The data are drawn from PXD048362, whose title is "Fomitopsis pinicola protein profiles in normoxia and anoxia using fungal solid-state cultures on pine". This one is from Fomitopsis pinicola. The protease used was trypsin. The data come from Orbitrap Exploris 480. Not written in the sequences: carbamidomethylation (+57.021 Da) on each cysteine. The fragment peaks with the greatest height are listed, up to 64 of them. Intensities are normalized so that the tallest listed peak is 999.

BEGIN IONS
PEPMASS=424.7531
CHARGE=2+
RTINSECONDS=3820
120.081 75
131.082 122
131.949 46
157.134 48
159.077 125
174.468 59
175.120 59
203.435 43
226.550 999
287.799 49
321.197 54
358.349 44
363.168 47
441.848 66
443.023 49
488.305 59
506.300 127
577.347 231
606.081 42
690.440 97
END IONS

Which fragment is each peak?
120.081	immonium F
131.082	a2+
159.077	b2+
175.120	y1+
506.300	y4+
577.347	y5+
690.440	y6+

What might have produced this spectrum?
SALAALFR (confidence 99%)

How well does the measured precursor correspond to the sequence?
The m/z calculates to 424.7531, so the error is +0.1 ppm.

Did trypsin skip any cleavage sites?
Zero.

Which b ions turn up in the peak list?
b2.

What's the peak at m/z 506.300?
Ion: y4+. m/z: 506.300. Corresponds to the last 4 residues (ALFR), charge 1+.